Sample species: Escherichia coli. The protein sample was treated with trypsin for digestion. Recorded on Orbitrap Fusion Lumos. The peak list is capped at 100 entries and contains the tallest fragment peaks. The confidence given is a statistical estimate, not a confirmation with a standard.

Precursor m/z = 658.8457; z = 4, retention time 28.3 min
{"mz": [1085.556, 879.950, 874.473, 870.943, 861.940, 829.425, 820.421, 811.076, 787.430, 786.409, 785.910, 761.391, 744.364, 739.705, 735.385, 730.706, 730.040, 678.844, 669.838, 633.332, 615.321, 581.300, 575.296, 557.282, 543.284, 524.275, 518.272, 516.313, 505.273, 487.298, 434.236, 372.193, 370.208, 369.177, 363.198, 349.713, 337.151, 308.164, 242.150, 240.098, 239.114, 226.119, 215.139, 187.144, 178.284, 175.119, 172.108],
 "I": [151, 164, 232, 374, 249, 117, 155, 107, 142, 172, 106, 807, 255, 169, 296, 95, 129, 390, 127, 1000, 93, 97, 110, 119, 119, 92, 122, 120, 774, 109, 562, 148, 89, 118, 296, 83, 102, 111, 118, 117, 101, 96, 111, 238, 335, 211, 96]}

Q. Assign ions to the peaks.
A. 175.12 y1 | 363.20 y3 | 434.24 y4 | 505.27 y5 | 633.33 y6 | 761.39 y7 | 874.47 y8 | 678.84 b13 2+ | 735.39 b14 2+ | 785.91 b15 2+ | 524.28 b15 3+ | 829.43 b16 2+ | 879.95 b17 2+ | 786.41 b23 3+ | 615.32 y6-H2O | 308.16 y6-H2O 2+ | 744.36 y7-NH3 | 372.19 y7-H2O 2+ | 669.84 b13-H2O 2+ | 820.42 b16-H2O 2+ | 870.94 b17-H2O 2+ | 187.14 int IT-CO | 215.14 int IT | 226.12 int PGA | 242.15 int LQ | 370.21 int LQQ

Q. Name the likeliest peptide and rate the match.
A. EDKPTTSKPGAPFITSTLQQAASTR
Reliability: firm, 99%
Alternative assignments: nothing close

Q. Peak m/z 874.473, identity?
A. The peak at m/z 874.473 belongs to y8, i.e. the last 8 residues (LQQAASTR), charge 1+.

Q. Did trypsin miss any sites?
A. No missed cleavages.

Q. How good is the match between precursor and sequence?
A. Theory gives m/z 658.8449; the error is then +1.2 ppm.

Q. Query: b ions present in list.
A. b13, b14, b15, b16, b17 and b23.